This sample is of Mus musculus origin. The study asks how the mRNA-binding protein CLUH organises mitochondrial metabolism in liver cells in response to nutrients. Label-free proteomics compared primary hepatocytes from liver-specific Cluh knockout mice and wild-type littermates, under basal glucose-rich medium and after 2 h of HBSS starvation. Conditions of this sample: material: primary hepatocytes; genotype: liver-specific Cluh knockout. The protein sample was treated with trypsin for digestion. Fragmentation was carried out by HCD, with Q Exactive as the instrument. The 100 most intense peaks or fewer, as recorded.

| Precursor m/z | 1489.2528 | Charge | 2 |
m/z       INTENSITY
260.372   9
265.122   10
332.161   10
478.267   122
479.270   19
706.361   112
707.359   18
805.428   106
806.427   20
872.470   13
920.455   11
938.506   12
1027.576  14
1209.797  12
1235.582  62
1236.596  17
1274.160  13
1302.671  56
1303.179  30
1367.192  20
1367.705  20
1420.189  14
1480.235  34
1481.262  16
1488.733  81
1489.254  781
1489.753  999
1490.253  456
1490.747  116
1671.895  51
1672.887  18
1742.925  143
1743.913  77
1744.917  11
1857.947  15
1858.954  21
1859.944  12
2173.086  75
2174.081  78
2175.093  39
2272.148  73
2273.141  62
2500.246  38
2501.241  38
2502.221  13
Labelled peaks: [(478.267, "y4"), (706.361, "y6"), (805.428, "y7"), (920.455, "y8"), (1671.895, "y16"), (1742.925, "y17"), (1857.947, "y18"), (1274.160, "y24++"), (1302.671, "y25++"), (1367.192, "y26++"), (1235.582, "b11"), (2173.086, "b21"), (2272.148, "b22"), (2500.246, "b24"), (1480.235, "prec-H2O++"), (1489.254, "prec++"), (332.161, "int. PYA"), (479.270, "y4 M+1"), (707.359, "y6 M+1"), (806.427, "y7 M+1"), (1303.179, "y25++ M+1"), (1367.705, "y26++ M+1"), (1489.753, "prec++ M+1"), (1490.253, "prec++ M+2"), (1490.747, "prec++ M+3"), (1672.887, "y16 M+1"), (1743.913, "y17 M+1"), (1744.917, "y17 M+2"), (1858.954, "y18 M+1"), (1859.944, "y18 M+2"), (2174.081, "b21 M+1"), (2175.093, "b21 M+2"), (2273.141, "b22 M+1"), (2501.241, "b24 M+1")]
Suggested sequence: IMEGPAFNFLDAPAVRVTGADVPMPYAK (90%)
Modified residues: none
Precursor mass error: +1.1 ppm
Bonds covered: 10 of 27
Protein's organism: Mus musculus